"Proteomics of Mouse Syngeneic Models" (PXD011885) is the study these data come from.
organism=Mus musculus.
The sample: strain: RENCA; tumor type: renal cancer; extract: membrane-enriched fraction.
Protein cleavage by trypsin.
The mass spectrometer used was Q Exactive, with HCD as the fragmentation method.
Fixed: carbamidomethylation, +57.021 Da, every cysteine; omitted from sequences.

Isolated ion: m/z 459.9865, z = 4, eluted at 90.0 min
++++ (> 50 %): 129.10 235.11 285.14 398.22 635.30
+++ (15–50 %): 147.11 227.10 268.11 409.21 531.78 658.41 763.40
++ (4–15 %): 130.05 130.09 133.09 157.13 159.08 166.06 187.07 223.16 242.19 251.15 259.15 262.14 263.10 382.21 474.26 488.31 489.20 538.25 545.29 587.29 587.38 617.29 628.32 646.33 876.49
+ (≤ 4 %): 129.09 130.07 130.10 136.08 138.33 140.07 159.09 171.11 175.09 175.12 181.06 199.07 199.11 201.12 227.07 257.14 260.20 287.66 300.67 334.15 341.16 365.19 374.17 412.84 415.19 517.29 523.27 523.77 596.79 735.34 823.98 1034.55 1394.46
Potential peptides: {"FHIFTEDALKPEFDK": "99%"}
Modifications: none; Formula: C87H125N19O25; Calculated monoisotopic mass: 1835.9094 Da; Precursor error: +4.1 ppm; Bonds covered: 12 of 14; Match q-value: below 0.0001; Source protein: Glucoside xylosyltransferase 2 (Gxylt2, Q810K9); Position in protein: 142-156; Species: Mus musculus; Order not fixed by the main ion series: F1-H2, T5-E6
Fragment annotation:
y1-H2O: 129.10
y1-NH3: 130.09
y1: 147.11
DA-CO internal: 159.08
DA internal: 187.07
PE-CO internal: 199.11
HI-CO internal: 223.16
PE internal: 227.10
FD-CO internal: 235.11
LK internal: 242.19
HI internal: 251.15
a2: 257.14
y2: 262.14
FD internal: 263.10
b2: 285.14
PEF internal: 374.17
y6 2+: 382.21
b3: 398.22
y3: 409.21
y8 2+: 474.26
PEFD internal: 489.20
a4: 517.29
y9-NH3 2+: 523.27
y9-NH3 2+ M+1: 523.77
y9 2+: 531.78
y4: 538.25
b4: 545.29
y10-H2O 2+: 587.29
y5-H2O: 617.29
b5-H2O: 628.32
y5: 635.30
y6: 763.40
y7: 876.49